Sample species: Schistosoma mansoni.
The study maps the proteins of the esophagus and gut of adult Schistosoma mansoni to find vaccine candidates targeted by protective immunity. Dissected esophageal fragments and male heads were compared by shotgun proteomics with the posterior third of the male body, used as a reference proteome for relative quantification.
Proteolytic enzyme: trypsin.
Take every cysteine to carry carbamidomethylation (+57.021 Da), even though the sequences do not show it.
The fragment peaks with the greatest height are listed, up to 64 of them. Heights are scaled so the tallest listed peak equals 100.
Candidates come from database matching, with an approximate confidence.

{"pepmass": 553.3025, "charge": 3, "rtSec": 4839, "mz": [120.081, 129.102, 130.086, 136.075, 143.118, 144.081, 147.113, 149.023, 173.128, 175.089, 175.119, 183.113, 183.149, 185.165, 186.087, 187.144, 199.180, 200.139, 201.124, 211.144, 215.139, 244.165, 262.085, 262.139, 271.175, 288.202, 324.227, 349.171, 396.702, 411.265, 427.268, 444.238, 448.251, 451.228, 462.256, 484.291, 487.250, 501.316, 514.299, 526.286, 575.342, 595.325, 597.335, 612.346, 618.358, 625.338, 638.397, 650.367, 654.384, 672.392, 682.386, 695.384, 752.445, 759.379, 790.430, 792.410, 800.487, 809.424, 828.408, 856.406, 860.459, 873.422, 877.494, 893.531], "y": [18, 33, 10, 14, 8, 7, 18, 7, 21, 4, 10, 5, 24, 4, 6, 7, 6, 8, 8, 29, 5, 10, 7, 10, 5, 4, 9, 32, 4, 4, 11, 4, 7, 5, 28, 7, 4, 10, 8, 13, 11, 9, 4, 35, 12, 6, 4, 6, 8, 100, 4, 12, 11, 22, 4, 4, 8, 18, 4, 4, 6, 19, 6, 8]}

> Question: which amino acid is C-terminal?
Lysine [K].

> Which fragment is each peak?
147.113 is y1 +K, 262.139 is y2 +D, 349.171 is y3 +S, 175.089 is y3++, 462.256 is y4 +L, 575.342 is y5 +L, 672.392 is y6 +P, 200.139 is b2 +KA, 427.268 is b5 +GGL, 484.291 is b6 +G, 612.346 is b7 +Q, 759.379 is b8 +M(ox), 873.422 is b9 +N, 129.102 is y1-H2O, 130.086 is y1-NH3, 654.384 is y6-H2O, 183.113 is b2-NH3, 120.081 is b3-H2O++, 595.325 is b7-NH3, 695.384 is b8-CH4SO, 809.424 is b9-CH4SO, 173.128 is int. LS-CO, 183.149 is int. IP-CO, 186.087 is int. GQ, 201.124 is int. LS, 211.144 is int. IP, 262.085 is int. M(ox)N, 324.227 is int. IPL, 526.286 is int. PLLSD

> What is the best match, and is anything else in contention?
KAGGLGQM(ox)NIPLLSDK
Est. probability: 99%
Other possibilities: n/a

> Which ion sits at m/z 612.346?
m/z 612.346 corresponds to b7, i.e. the first 7 residues (KAGGLGQ), charge 1+.